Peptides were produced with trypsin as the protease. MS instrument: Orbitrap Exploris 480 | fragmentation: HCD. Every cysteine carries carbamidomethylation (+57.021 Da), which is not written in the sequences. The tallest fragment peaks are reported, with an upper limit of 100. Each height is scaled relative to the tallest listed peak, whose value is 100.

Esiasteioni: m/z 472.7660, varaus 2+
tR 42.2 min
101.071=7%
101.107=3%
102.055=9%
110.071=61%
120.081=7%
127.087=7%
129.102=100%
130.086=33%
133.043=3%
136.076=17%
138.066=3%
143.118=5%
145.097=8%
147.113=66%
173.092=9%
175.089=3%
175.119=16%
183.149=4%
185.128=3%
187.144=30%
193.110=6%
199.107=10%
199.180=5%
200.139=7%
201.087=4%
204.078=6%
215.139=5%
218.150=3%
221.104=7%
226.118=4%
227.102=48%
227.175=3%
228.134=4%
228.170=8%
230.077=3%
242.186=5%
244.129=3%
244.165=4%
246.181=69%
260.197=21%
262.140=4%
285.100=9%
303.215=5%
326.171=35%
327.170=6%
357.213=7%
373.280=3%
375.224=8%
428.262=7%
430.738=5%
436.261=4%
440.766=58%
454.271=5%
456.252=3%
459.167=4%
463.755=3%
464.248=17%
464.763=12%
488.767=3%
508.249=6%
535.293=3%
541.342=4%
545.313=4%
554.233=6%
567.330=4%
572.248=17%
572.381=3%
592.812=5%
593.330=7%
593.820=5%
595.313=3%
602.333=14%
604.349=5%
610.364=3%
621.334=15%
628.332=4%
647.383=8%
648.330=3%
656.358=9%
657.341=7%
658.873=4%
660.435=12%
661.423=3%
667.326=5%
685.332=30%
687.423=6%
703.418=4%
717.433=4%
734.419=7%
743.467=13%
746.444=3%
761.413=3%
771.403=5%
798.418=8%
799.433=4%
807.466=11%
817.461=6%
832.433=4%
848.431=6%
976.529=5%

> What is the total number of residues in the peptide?
It has 8 residues.

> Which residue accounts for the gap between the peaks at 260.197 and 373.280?
It works out to 113.083, which fits leucine or isoleucine (L/I) (residue mass 113.084).

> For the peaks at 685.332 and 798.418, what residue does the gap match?
The gap equals 113.086 and corresponds to leucine or isoleucine (L/I), which has a residue mass of 113.084.

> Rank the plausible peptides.
HM[Oxidation]SSLLLK
How sure: 0.99

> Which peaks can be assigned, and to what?
y1-H2O 129.102
y1 147.113
immonium H 110.071
prec-CH4SO++ 440.766
y1-NH3 130.086
b6 685.332
y2 260.197
prec-NH3++ 464.248
b5 572.248
b6-CH4SO 621.334
y7-CH4SO 743.467
y7 807.466
b2 285.100
b7 798.418
b2-CH4SO 221.104
b7-CH4SO 734.419
a6 657.341
b5-H2O 554.233
b5-CH4SO 508.249
y2-H2O 242.186
b6-H2O 667.326
b4 459.167
prec-H2O++ 463.755
immonium K 101.107
y3 373.280

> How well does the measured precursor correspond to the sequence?
Taking 472.7653 as the calculated m/z, the error equals +1.4 ppm.

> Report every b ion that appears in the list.
b2, b4, b5, b6 and b7.

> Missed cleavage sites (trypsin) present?
Zero.

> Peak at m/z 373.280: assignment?
Assignment for m/z 373.280: y3, i.e. the last 3 residues (LLK), charge 1+.